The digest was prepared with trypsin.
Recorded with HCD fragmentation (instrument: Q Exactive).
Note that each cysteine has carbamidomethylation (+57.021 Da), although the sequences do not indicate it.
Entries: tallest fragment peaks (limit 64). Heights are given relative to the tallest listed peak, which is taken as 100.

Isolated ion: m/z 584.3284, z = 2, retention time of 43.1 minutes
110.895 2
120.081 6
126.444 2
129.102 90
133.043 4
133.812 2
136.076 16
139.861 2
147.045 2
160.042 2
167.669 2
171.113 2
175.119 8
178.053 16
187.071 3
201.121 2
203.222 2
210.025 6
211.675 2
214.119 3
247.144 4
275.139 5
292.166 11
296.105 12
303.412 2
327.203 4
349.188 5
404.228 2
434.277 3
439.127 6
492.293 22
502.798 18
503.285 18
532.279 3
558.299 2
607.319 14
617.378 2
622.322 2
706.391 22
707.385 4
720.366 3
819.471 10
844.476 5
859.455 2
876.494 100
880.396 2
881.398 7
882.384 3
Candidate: YKGIVDAFVR (99%)
Elemental formula: C55H86N14O14
Matched intensity: 53%
Observed mass: 1166.642 Da
Order not shown by the fragments: A7-V9
Ions assigned:
110.895 2 unknown
120.081 6 immonium F
126.444 2 unknown
129.102 90 unknown
133.043 4 unknown
133.812 2 unknown
136.076 16 immonium Y
139.861 2 unknown
147.045 2 unknown
160.042 2 unknown
167.669 2 unknown
171.113 2 int GI
175.119 8 y1
178.053 16 unknown
187.071 3 int DA
201.121 2 unknown
203.222 2 unknown
210.025 6 unknown
211.675 2 unknown
214.119 3 unknown
247.144 4 int FV
275.139 5 b2-NH3
292.166 11 b2
296.105 12 unknown
303.412 2 unknown
327.203 4 unknown
349.188 5 b3
404.228 2 y3-NH3
434.277 3 unknown
439.127 6 unknown
492.293 22 y4
502.798 18 y9++
503.285 18 unknown
532.279 3 unknown
558.299 2 unknown
607.319 14 y5
617.378 2 unknown
622.322 2 unknown
706.391 22 y6
707.385 4 unknown
720.366 3 unknown
819.471 10 y7
844.476 5 unknown
859.455 2 unknown
876.494 100 y8
880.396 2 unknown
881.398 7 unknown
882.384 3 unknown